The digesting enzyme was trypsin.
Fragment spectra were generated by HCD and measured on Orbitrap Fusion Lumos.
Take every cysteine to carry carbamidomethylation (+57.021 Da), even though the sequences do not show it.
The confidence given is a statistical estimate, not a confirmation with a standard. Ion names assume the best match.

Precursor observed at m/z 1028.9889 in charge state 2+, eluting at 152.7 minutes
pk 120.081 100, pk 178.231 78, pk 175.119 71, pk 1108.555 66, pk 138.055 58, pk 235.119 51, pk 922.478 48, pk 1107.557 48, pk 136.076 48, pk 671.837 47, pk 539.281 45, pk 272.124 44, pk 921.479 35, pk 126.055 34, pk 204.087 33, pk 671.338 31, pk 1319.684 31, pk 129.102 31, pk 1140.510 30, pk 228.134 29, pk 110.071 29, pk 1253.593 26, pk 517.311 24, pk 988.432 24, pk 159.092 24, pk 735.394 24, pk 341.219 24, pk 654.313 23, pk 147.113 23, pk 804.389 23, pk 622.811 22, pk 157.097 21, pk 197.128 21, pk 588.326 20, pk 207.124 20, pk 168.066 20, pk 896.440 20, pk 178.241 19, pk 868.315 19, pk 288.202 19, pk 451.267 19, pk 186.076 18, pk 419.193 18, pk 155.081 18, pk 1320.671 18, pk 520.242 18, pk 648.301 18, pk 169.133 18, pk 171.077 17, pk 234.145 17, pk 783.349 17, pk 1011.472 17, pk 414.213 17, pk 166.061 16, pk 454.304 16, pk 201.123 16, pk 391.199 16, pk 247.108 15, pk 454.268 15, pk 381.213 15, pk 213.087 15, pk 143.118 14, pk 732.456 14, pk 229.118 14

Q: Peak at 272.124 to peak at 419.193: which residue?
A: The two peaks differ by 147.069; this matches phenylalanine (F), residue mass 147.068.

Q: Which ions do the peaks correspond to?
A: 147.113 y1, 234.145 y2, 381.213 y3, 539.281 y5, 654.313 y6, 783.349 y7, 896.440 y8, 1011.472 y9, 1140.510 y10, 1253.593 y11, 157.097 b1, 272.124 b2, 419.193 b3, 520.242 b4, 804.389 b7, 129.102 a1, 391.199 a3, 341.219 internal NLI, 120.081 immonium F

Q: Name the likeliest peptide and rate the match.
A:
- (carb)-LDFTGNLIEDIEDGTFSK, 90%

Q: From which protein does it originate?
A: Mimecan (OGN, P20774), residues 148 to 165.

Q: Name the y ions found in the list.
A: y1, y2, y3, y5, y6, y7, y8, y9, y10 and y11.

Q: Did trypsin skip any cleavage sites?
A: Missed cleavages: none.

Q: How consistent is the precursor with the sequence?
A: With a calculated m/z of 1028.9891, the error comes to -0.2 ppm.